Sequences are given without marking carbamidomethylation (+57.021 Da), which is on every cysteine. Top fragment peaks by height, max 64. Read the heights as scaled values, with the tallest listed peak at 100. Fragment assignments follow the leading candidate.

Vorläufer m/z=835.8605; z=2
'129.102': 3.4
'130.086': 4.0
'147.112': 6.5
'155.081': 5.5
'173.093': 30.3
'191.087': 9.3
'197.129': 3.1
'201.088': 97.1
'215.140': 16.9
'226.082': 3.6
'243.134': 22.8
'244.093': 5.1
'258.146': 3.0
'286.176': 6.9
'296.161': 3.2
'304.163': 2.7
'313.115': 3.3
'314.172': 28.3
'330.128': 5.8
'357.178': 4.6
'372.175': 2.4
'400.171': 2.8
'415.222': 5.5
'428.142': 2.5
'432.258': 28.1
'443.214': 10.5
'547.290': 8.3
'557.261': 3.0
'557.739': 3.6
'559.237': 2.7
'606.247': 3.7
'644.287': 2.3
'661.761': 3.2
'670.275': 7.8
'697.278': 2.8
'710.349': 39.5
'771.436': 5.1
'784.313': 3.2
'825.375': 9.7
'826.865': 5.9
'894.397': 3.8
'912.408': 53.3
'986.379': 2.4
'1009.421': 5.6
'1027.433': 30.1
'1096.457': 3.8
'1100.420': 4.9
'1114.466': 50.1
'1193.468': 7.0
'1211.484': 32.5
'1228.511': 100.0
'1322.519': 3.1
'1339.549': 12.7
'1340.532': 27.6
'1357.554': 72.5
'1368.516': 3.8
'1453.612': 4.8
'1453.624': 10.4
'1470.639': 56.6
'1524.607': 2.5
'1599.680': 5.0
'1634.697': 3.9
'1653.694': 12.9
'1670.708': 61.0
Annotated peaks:
y1: 147.112
y3: 432.258
y4: 547.290
y5: 710.349
y6: 825.375
y7: 912.408
y8: 1027.433
y9: 1114.466
y9++: 557.739
y10: 1228.511
y11: 1357.554
y12: 1470.639
y13: 1599.680
b2: 201.088
b3: 314.172
b4: 443.214
b5: 557.261
b6: 644.287
b13: 1524.607
y1-H2O: 129.102
y1-NH3: 130.086
y2-H2O: 258.146
y7-H2O: 894.397
y8-H2O: 1009.421
y9-H2O: 1096.457
y10-NH3: 1211.484
y10-NH3++: 606.247
y11-H2O: 1339.549
y11-NH3: 1340.532
y11-H2O++: 670.275
y12-NH3: 1453.612
b3-H2O: 296.161
a2: 173.093
a3: 286.176
a4: 415.222
p-H2O++: 826.865
p: 1670.708
internal EI-CO: 215.140
internal EN-H2O: 226.082
internal EI: 243.134
internal EN: 244.093
internal IEN: 357.178
internal EIE: 372.175
Candidates:
- AEIENSDSDYDREK - near certain
Formula: C67H103N19O31
Bonds covered: 12 of 13
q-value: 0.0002
Protein: Chaperonin GroEL (groL1, A0ABY3Z162)
Neutral mass: 1669.706 Da
Stretches of unproven order: R12-E13

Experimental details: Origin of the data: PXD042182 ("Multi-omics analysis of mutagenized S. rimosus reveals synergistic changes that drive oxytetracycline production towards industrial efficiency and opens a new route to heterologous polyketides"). In terms of species, the sample is from Streptomyces rimosus subsp. rimosus. Digestion enzyme: trypsin. The mass spectrometer used for acquisition was Q Exactive HF. Note that fragments of known charge are reported as if singly charged.